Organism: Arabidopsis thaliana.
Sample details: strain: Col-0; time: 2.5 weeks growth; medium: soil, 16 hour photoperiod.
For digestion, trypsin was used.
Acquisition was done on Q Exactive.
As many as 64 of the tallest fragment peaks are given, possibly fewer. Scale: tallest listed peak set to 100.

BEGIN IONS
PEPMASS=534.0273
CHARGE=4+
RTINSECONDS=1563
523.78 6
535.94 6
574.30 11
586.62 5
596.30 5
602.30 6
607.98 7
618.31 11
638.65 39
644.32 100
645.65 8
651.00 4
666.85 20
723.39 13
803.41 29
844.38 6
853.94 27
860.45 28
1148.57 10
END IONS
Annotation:
mz,ion
618.31,y5
860.45,y8
523.78,y9++
574.30,y10++
666.85,y11++
723.39,y12++
803.41,y13++
535.94,y13+++
853.94,y14++
Hits: {"ALQNTC(cam)LK(cam)TWGGKEENVK": 0.35, "anything else": 0.65}
Neutral mass: 2132.080 Da